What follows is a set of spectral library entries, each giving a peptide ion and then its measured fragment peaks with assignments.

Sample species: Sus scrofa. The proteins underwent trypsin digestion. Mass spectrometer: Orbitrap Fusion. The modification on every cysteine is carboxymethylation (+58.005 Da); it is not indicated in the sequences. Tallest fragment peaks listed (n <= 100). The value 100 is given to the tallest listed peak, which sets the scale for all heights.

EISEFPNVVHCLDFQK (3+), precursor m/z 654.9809
170.117	2	?
171.076	3	?
173.459	4	?
173.494	33	?
173.507	4	?
189.087	9	internal-SE-CO
197.128	22	?
199.071	15	internal-SE-H2O
212.103	11	internal-PN
215.139	67	a2
217.082	29	internal-SE
217.133	1	?
225.123	7	b2-H2O
231.113	1	?
243.134	8	b2
249.123	2	?
257.160	2	y2-H2O
258.145	3	y2-NH3
275.171	3	y2
276.134	2	internal-FQ
284.160	2	?
294.145	3	?
311.172	14	internal-PNV
312.156	13	b3-H2O
318.145	2	?
330.165	1	b3
346.140	2	internal-SEF-H2O
359.171	2	internal-FPN
364.151	6	internal-SEF
382.246	2	?
395.193	4	?
410.240	5	internal-PNVV
413.204	2	?
422.240	14	y3
423.187	12	?
430.245	2	?
441.198	10	b4-H2O
453.224	3	?
458.240	3	internal-FPNV
468.718	1	?
474.716	4	y7++
502.246	4	?
524.251	2	y8++
527.193	2	internal-HCLD
537.266	4	y4
542.253	2	?
547.297	5	internal-PNVVH
557.310	2	?
568.604	1	?
570.262	2	?
573.786	3	y9++
606.278	3	b5
630.806	8	y10++
636.286	2	?
650.349	4	y5
657.302	1	b11++
670.820	4	y11-NH3++
674.310	3	?
679.333	100	y11++
694.362	2	?
708.318	2	internal-PNVVHC
743.860	3	y12-H2O++
744.360	5	y12-NH3++
752.866	46	y12++
773.372	2	?
802.323	2	?
806.429	1	?
808.383	6	y13-H2O++
808.883	7	y13-NH3++
811.365	15	y6
817.387	5	?
817.888	6	?
821.389	2	?
833.887	3	?
851.903	2	y14-H2O++
852.390	3	y14-NH3++
860.903	32	y14++
897.441	2	?
901.385	2	?
930.416	2	y7-H2O
936.424	8	?
948.422	34	y7
968.473	1	?
1030.480	1	?
1047.490	24	y8
1083.488	8	?
1146.557	7	y9
1211.546	5	?
1230.566	2	?
1231.554	2	?
1260.597	6	y10
1271.570	2	?
1299.563	4	?
1340.628	2	y11-NH3
1341.607	1	?
1357.651	13	y11
1358.650	13	y11 isotope
1446.632	2	?
1574.684	2	?
1576.690	2	?
P(correct): 0.99

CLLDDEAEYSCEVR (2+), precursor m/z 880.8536
173.484	100	?
175.119	3	y1
229.119	1	internal-LD
247.111	27	a2
257.094	1	b2-H2O
274.187	3	y2
275.106	22	b2
344.147	2	internal-LDD
360.104	1	internal-DDE
370.179	1	b3-H2O
388.191	2	b3
403.232	2	y3
431.141	1	internal-DDEA
473.186	1	internal-LDDE
503.218	3	b4
544.228	1	?
564.246	4	y4
600.234	2	b5-H2O
618.247	2	b5
651.278	13	y5
729.273	1	b6-H2O
747.283	1	b6
814.342	21	y6
818.328	1	b7
925.378	2	y7-H2O
943.384	19	y7
996.399	1	?
1014.420	24	y8
1113.580	1	?
1125.451	2	y9-H2O
1143.462	11	y9
1240.467	1	?
1258.489	15	y10
1355.502	2	y11-H2O
1373.514	28	y11
1486.600	13	y12
P(correct): 0.99